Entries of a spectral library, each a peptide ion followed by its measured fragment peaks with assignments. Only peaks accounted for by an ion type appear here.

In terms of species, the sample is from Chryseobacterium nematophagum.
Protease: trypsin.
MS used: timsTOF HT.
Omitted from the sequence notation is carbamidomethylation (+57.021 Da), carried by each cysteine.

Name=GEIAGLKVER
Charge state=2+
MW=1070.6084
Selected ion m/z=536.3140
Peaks
242.151  1 internal IAG
300.156  2 b3
304.161  2 y2
370.244  1 internal AGLK
403.230  7 y3
428.215  1 b5
498.795  2 y9-H2O++
507.804  2 y9++
527.306  2 parent-H2O++
531.325  23 y4
644.409  13 y5
701.432  66 y6
768.469  1 b8
772.468  100 y7
868.532  1 y8-NH3
885.553  35 y8
1071.618  38 parent
//
Certainty: 0.99

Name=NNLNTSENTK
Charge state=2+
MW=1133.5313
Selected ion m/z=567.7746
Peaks
229.096  5 b2
325.151  7 b3-NH3
342.177  13 b3
362.202  6 y3
473.243  13 y4-H2O
491.246  19 y4
502.237  7 y9-NH3++
559.259  16 parent-NH3++
578.279  32 y5
661.317  6 y6-H2O
679.323  44 y6
776.347  16 y7-NH3
793.369  100 y7
888.432  9 y8-H2O
906.455  56 y8
//
Certainty: 0.99